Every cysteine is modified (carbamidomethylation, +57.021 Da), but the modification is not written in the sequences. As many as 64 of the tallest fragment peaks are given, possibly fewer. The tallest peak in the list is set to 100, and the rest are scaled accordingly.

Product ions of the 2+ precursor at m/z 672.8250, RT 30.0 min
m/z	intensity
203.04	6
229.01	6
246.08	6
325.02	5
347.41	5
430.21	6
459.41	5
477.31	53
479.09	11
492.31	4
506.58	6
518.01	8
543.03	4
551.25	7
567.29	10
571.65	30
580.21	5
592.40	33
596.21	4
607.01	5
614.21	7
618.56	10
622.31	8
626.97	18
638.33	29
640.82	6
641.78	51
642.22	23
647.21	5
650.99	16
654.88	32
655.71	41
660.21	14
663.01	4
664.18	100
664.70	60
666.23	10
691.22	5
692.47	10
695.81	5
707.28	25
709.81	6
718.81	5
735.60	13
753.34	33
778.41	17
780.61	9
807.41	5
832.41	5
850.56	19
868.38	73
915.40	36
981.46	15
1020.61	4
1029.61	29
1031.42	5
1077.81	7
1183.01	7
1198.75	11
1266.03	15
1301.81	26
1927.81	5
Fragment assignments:
477.31: y4
592.40: y5
707.28: y6
778.41: y7
915.40: y8
1029.61: y9
571.65: y10²⁺
622.31: y11²⁺
203.04: b2
430.21: b4
567.29: b5
638.33: b6
753.34: b7
868.38: b8
981.46: b9
1020.61: b10-H2O
664.18: p-H2O²⁺
664.70: p-NH3²⁺
Peptide call: TTINHADDLGCK (confidence 0.99)
Modified residues: only the fixed ones; Theoretical neutral mass: 1343.6140 Da; Precursor mass error: +16.0 ppm; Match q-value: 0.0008; Protein: 4Fe-4S dicluster domain-containing protein (dnm_036640, A0A975GNC4); Residues: 226-237; Species: Desulfonema magnum; Precursor neutral mass: 1343.635 Da; Order not fixed by the main ion series: G10-K12

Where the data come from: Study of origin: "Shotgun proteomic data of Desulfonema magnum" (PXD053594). Source organism: Desulfonema magnum str. Montpellier. The digest was prepared with trypsin. These spectra were measured on Bruker Daltonics amaZon series. Fragment m/z values are accurate only to about 0.5.